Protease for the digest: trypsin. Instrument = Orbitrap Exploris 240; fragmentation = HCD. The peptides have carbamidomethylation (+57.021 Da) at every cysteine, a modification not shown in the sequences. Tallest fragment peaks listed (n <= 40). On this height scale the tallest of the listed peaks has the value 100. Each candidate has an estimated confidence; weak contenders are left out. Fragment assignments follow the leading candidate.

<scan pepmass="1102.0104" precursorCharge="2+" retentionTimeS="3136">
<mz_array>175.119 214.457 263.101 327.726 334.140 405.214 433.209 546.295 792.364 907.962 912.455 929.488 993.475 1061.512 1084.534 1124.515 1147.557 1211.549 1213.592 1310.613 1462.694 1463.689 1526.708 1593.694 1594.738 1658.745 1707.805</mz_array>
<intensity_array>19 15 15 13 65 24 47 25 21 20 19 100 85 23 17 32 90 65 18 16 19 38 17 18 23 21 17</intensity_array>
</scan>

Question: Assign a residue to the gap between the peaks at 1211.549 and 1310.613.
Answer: Peak-to-peak difference 99.064; matches valine (V), residue mass 99.068.

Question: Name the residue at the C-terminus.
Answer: Residue: arginine (R).

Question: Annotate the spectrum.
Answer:
y1+: 175.119
int. DF: 263.101
b3+: 334.140
a4+: 405.214
b4+: 433.209
b5+: 546.295
b7+: 792.364
y8-CH4SO+: 929.488
y8+: 993.475
b10-H2O+: 1061.512
y9+: 1124.515
y10-CH4SO+: 1147.557
y10+: 1211.549
y11+: 1310.613
y13-CH4SO+: 1462.694
y13+: 1526.708

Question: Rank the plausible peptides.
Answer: ADFVLMDTVSMPEFM[Oxidation]ANLR
Confidence in the match: very strong
Other candidates: none in contention